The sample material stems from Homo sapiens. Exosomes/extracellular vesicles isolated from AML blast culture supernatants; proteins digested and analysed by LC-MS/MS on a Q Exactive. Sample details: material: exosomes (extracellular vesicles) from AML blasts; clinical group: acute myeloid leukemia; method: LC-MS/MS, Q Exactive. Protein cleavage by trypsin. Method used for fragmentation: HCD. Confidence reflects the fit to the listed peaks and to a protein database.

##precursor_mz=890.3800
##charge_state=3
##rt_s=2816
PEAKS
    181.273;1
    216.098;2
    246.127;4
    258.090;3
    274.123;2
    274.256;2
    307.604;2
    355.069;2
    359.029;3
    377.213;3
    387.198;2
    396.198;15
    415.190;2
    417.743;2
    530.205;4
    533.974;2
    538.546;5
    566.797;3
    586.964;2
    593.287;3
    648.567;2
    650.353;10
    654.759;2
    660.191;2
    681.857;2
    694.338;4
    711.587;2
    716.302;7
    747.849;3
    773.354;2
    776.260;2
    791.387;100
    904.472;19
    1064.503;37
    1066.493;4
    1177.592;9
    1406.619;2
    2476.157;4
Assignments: [(216.098, "internal TN"), (246.127, "internal LC(+57.02)-28"), (258.090, "internal PC(+57.02)"), (274.123, "internal LC(+57.02)"), (377.213, "y3"), (387.198, "y7-18^2+"), (396.198, "y7^2+"), (530.205, "b5"), (593.287, "y5"), (694.338, "y6"), (716.302, "b7"), (791.387, "y7"), (904.472, "y8"), (1064.503, "y9"), (1177.592, "y10")]
ID: GTNPC(+57.02)SVNN(+0.98)GDC(+57.02)SQLC(+57.02)LPTSETTR
Certainty: moderate
Other contenders: GTNPC(+57.02)SVN(+0.98)NGDC(+57.02)SQLC(+57.02)LPTSETTR (very low); GTNPC(+57.02)SVNNGDC(+57.02)SQLC(+57.02)LPTSETTR picked at isotope +1 (very low); GTNPC(+57.02)SVNNGDC(+57.02)SQ(+0.98)LC(+57.02)LPTSETTR (very low)
Source protein: Prolow-density lipoprotein receptor-related protein 1 (LRP1, Q07954)